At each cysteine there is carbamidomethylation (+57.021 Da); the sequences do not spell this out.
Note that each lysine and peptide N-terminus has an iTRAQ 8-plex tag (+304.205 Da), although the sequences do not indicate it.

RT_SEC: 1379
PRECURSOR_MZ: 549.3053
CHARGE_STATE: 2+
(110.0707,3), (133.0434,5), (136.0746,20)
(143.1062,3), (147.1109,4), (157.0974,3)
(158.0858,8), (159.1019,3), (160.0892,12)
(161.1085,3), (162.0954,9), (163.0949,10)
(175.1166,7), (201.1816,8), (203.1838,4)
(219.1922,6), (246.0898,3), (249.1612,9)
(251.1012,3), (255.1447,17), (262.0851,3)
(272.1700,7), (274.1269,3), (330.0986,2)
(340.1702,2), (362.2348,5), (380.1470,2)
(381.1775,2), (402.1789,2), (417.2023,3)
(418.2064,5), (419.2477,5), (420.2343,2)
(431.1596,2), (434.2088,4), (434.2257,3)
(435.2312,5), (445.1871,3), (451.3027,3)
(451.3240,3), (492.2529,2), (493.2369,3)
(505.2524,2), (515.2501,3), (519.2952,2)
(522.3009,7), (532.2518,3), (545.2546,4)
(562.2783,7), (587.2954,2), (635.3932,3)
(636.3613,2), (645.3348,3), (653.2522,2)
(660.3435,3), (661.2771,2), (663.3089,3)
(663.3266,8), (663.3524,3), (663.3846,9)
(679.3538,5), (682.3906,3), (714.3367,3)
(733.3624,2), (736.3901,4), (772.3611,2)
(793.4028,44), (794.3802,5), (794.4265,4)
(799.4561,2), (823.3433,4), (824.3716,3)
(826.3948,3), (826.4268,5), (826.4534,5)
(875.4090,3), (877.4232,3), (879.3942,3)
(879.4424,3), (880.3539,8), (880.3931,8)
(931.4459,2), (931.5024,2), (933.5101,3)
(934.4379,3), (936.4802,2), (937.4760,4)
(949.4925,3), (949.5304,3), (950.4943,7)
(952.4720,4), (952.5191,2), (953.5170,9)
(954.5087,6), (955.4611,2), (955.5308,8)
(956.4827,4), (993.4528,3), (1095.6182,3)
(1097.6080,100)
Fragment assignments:
175.1166,y1 +R
272.1700,y2 +P
435.2312,y3 +Y
679.3538,y5 +ML
736.3901,y6 +G
362.2348,b1 +G
419.2477,b2 +G
663.3846,b4 +ML
826.4534,b5 +Y
255.1447,y2-NH3
418.2064,y3-NH3
522.3009,a3
1097.6080,prec
136.0746,Y immonium
ID: GGMLYPR
Estimated probability: 95%
Precursor error: -4.1 ppm | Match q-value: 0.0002 | Source protein: Beta-glucuronidase (GUSB, O97524) | Residues whose order the peaks leave open: M3-L4

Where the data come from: This one is from Felis catus. Sample conditions: time: 7 days post-infection. Protease used: trypsin. Instrument | TripleTOF 5600.